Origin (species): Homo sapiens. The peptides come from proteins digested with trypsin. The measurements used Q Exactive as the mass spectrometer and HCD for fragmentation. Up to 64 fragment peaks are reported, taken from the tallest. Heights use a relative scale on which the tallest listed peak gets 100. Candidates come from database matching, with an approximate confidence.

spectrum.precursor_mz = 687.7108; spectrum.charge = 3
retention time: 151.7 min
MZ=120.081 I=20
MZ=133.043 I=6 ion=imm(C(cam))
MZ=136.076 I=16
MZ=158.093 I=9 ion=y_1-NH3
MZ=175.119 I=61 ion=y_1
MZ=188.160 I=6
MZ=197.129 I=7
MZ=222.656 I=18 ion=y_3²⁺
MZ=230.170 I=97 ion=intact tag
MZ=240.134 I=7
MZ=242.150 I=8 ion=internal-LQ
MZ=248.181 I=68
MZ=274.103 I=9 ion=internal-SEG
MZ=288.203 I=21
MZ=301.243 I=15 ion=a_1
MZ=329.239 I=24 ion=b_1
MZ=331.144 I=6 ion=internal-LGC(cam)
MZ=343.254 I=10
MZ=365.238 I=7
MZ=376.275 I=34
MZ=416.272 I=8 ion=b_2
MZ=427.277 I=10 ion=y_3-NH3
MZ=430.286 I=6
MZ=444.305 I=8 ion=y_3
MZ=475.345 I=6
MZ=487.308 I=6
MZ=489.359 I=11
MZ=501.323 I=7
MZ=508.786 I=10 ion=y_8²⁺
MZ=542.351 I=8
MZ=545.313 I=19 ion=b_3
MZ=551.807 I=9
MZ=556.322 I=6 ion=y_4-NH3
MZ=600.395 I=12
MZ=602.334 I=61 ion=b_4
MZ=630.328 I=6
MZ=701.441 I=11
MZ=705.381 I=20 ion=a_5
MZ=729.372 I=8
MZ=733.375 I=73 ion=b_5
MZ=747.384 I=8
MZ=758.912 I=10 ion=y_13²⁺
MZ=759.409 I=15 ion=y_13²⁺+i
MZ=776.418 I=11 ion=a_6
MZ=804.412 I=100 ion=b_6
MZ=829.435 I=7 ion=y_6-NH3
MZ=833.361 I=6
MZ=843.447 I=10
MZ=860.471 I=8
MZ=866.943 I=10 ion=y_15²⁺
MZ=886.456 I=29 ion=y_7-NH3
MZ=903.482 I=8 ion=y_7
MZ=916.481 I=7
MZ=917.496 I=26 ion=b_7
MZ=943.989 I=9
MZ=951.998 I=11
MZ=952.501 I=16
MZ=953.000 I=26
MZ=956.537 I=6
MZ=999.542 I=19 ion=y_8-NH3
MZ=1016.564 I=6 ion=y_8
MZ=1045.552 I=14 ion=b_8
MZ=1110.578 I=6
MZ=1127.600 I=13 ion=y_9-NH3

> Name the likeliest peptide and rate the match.
(tmt)-VSEGMALQLGC(cam)LELRR
Confidence in the match: very strong, 99%
Could also be: none found

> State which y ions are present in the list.
y1, y3, y7, y8, y13 and y15.

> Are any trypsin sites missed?
It contains 1, located after R15.